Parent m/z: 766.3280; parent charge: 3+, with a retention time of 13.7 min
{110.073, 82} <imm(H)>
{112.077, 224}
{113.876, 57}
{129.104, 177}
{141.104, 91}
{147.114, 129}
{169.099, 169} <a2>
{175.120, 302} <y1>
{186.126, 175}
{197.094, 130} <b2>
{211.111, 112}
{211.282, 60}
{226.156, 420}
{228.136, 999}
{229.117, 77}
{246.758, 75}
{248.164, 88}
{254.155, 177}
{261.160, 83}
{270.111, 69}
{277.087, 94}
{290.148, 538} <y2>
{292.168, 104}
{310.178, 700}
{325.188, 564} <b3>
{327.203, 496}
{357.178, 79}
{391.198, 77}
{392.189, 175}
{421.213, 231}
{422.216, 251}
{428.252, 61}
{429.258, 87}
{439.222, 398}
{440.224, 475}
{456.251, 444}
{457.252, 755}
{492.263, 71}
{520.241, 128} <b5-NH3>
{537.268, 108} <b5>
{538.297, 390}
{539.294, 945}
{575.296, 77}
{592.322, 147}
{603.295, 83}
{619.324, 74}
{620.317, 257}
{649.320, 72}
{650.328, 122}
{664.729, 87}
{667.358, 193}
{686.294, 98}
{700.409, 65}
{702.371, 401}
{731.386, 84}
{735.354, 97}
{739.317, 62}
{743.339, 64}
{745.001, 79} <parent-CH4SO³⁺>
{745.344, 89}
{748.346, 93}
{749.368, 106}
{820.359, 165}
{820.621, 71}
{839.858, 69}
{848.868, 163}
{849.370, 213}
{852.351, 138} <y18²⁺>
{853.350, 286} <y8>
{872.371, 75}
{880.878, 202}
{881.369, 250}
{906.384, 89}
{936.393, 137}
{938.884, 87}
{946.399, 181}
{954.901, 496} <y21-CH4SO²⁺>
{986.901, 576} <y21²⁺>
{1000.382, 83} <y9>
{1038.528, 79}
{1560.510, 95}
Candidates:
1) (+27.99)-APKPDGPGGGPGGSHM(+15.99)GGNYGDDR: 0.35

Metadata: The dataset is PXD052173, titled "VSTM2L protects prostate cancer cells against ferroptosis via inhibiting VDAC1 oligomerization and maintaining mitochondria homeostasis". This one is from Homo sapiens. Sample conditions: strain: LNCaP; material: cells; health: prostate cancer; genotype: overexpression of Flag-VDAC1; treatment: anti-Flag pull-down of VDAC1; extract: anti-Flag immunoprecipitate, gel bands. Enzymatic digestion was performed using trypsin. MS/MS on Q Exactive HF, fragmentation by HCD.